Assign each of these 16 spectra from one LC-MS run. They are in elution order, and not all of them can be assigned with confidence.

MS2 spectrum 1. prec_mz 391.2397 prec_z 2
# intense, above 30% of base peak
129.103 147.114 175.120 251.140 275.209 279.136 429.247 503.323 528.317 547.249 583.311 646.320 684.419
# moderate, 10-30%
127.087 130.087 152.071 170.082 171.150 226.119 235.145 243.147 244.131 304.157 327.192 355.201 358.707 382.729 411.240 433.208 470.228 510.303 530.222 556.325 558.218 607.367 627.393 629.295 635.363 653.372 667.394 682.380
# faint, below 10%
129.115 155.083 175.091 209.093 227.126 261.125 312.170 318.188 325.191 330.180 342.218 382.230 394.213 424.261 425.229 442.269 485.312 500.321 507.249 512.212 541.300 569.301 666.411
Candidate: no confident match
Several fragments fit a peptide of similar m/z: NKSVVVNEER/3 at m/z 391.88, with 175.12 = y1, 243.15 = b2, 330.18 = b3, 429.25 = b4, 433.21 = y3, 528.32 = b5, 547.25 = y4

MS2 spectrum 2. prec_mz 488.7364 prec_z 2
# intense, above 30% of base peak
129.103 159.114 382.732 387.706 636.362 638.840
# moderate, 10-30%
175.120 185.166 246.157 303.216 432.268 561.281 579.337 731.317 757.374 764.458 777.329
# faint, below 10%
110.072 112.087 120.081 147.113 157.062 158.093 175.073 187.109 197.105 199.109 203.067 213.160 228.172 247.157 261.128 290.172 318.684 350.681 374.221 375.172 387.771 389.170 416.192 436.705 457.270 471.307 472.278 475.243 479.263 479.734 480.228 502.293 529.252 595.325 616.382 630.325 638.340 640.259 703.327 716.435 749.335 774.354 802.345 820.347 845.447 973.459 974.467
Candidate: SDGRWEAR [25%]
Interpreted peaks: 175.12 = y1, 246.16 = y2, 561.28 = y4, 387.71 = y6 2+, 203.07 = b2, 416.19 = b4, 731.32 = b6, 802.35 = b7, 158.09 = y1-NH3, 350.68 = y5-NH3 2+, 757.37 = y6-NH3, 436.71 = y7-NH3 2+, 175.07 = a2, 774.35 = a7, 479.73 = prec-H2O 2+, 480.23 = prec-NH3 2+, 529.25 = internal-GRWE, 112.09 = Imm-R-NH3

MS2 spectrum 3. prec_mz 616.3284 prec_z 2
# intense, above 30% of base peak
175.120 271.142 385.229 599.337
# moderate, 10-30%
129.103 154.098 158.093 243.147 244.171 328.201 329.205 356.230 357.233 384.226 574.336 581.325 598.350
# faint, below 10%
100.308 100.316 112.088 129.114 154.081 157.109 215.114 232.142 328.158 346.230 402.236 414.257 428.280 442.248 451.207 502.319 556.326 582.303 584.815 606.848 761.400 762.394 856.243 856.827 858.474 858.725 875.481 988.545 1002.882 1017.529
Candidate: no confident match

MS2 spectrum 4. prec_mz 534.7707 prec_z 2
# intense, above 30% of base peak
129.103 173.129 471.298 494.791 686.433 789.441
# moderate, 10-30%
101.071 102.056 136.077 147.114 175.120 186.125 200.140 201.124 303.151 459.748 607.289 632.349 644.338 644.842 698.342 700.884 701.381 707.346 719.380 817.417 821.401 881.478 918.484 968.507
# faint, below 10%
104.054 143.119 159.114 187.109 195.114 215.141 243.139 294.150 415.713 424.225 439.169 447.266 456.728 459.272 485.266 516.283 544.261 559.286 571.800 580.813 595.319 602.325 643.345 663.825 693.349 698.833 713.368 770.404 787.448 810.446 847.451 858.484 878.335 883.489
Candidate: unidentified

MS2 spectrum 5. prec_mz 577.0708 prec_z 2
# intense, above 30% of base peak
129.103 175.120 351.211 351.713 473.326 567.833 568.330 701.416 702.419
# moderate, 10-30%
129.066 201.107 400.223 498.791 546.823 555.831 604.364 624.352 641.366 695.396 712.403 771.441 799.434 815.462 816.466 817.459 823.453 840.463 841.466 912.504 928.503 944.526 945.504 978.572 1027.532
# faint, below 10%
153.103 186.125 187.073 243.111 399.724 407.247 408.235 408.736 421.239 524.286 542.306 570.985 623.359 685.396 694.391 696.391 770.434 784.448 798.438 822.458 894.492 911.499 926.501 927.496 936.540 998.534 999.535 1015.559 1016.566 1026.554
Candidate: no confident match

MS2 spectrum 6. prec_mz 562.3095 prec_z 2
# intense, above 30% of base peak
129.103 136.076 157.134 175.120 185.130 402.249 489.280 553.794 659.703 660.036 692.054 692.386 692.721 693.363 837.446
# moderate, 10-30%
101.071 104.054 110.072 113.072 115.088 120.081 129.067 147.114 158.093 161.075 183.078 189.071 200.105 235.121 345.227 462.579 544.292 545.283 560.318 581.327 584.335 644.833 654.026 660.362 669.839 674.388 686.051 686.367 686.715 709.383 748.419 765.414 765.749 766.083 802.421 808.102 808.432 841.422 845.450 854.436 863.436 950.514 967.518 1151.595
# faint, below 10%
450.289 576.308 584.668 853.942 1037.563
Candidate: RILSFMNSR [60%]
Interpreted peaks: 175.12 = y1, 854.44 = y7, 967.52 = y8, 748.42 = b6, 158.09 = y1-NH3, 845.45 = b7-NH3, 553.79 = prec-NH3 2+, 104.05 = Imm-M, 120.08 = Imm-F
Likely interfering peptide: GMLPHNSLGAQMFRK/3 at m/z 562.96, with 147.11 = y1, 189.07 = b2, 581.33 = y4, 709.38 = y5, 1037.56 = y9, 1151.60 = y10

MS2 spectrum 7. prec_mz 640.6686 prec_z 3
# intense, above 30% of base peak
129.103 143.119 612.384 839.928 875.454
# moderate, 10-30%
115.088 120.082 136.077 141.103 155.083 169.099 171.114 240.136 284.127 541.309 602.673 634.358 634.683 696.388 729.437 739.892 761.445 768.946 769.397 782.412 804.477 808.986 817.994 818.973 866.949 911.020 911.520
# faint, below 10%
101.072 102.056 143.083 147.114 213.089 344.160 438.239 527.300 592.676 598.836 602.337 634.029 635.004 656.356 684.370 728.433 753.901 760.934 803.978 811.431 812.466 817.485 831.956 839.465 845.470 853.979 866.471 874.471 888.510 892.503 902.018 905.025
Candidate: GIADGDVVRVFNGRGEMK [90%]
Modified residues: none | Calculated mass: 1918.9683 Da | Mass error: +8.1 ppm | Protein's organism: Acididesulfobacillus acetoxydans
Interpreted peaks: 147.11 = y1, 696.39 = y12 2+, 753.90 = y13 2+, 782.41 = y14 2+, 839.93 = y15 2+, 875.45 = y16 2+, 171.11 = b2, 129.10 = y1-H2O, 143.12 = a2, 102.06 = Imm-E, 120.08 = Imm-F

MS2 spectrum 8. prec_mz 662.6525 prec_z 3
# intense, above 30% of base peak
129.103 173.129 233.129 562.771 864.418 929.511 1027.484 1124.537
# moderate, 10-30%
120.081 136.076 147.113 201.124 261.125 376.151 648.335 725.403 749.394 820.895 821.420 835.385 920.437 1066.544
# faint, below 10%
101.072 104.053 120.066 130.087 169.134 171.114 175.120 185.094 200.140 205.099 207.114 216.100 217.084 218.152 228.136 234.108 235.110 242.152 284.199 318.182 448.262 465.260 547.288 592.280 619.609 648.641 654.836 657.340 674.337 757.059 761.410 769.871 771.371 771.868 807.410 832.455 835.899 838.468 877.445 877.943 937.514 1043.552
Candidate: unassigned
Several fragments fit a peptide of similar m/z: SLPYDTAEMGLK/2 at m/z 662.83, with 147.11 = y1, 201.12 = b2, 448.26 = y4, 648.34 = y6, 864.42 = y8, 1027.48 = y9, 1124.54 = y10

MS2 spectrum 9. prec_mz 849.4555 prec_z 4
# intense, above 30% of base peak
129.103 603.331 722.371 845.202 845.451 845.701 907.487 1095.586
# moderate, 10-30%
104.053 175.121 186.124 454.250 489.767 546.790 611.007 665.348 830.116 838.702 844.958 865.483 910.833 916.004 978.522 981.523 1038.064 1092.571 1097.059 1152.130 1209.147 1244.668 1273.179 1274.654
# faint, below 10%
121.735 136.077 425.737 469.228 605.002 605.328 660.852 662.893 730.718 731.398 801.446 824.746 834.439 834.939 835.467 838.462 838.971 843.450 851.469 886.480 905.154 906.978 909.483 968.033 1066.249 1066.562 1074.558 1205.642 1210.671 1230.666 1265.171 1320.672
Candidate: YGLAK[Acetyl]PTPANLRNYQTMLDLNAGKGPVYMR [70%] or [Acetyl]-YGLAKPTPANLRNYQTMLDLNAGKGPVYMR [20%]
Protein's organism: Acididesulfobacillus acetoxydans
Interpreted peaks, taking the likeliest candidate: 175.12 = y1, 469.23 = y3, 665.35 = y5, 722.37 = y6, 425.74 = y7 2+, 907.49 = y8, 454.25 = y8 2+, 978.52 = y9, 489.77 = y9 2+, 1092.57 = y10, 546.79 = y10 2+, 1205.64 = y11, 603.33 = y11 2+, 1320.67 = y12, 660.85 = y12 2+, 730.72 = b19 3+, 906.98 = b16-H2O 2+, 104.05 = Imm-M, 136.08 = Imm-Y

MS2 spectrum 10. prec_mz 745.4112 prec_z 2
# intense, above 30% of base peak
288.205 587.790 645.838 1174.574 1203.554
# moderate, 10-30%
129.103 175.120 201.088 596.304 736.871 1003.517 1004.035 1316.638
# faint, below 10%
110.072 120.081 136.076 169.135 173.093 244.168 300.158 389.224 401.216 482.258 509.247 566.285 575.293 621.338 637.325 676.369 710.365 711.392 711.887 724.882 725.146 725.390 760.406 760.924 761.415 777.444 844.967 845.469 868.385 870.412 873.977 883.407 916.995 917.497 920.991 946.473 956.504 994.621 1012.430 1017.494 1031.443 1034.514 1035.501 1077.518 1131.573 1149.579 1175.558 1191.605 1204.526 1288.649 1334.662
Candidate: not identified

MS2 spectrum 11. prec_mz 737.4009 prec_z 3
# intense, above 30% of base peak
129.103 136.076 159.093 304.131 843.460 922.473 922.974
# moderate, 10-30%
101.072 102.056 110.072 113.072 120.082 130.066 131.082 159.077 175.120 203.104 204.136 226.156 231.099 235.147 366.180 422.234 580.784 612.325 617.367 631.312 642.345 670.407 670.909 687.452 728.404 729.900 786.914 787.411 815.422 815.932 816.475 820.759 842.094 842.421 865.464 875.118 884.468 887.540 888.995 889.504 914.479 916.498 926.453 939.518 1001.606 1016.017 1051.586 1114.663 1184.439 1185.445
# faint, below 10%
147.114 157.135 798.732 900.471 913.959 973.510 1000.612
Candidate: unassigned

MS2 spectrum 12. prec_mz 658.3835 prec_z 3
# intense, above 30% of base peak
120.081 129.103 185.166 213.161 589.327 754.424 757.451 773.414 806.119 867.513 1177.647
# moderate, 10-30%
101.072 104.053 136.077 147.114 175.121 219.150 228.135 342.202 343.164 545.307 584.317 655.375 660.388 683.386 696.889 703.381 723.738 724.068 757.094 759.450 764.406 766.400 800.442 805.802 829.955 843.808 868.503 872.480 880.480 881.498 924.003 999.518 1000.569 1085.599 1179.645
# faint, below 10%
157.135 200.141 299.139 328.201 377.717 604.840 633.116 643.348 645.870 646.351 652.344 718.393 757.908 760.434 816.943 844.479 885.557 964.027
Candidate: not identified

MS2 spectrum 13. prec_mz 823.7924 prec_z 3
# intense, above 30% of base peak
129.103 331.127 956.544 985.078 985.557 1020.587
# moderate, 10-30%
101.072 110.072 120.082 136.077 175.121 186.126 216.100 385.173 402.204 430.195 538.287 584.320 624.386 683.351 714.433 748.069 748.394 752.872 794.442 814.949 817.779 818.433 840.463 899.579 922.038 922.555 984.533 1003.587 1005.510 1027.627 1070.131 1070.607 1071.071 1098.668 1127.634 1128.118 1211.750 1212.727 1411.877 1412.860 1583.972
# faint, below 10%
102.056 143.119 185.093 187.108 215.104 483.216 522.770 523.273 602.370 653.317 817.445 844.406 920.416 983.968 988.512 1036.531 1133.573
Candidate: not identified

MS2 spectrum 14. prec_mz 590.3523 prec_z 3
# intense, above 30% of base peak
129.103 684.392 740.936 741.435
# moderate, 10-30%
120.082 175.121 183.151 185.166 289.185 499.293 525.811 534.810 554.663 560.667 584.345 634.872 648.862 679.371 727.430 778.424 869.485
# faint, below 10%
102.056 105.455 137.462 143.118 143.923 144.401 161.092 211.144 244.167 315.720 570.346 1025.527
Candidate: no peptide assigned

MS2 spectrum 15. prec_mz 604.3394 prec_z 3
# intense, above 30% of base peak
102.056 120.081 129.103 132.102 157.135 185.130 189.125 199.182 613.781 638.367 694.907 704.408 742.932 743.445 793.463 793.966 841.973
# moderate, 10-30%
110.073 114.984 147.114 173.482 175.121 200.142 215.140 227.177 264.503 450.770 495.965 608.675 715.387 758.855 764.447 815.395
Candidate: unidentified

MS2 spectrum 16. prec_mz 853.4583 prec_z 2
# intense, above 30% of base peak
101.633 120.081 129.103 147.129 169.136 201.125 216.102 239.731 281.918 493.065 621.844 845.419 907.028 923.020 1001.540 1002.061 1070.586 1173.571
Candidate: KQLDGYTRNINDLR [50%]
Interpreted peaks: 1001.54 = y8

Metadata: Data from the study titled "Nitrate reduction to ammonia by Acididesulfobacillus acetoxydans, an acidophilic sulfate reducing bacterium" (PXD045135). The sample analysed here came from Acididesulfobacillus acetoxydans. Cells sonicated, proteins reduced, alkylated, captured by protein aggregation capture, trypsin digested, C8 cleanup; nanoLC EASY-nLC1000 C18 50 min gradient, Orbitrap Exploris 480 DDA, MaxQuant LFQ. Recorded for this sample: strain: DSM 29876; material: cells; medium: anoxic basal medium with glycerol and yeast extract; time: mid-exponential phase; treatment: sulfate as electron acceptor (20 mM sulfate). The proteins were cleaved with trypsin. Instrument: Orbitrap Exploris 480; fragmentation: HCD.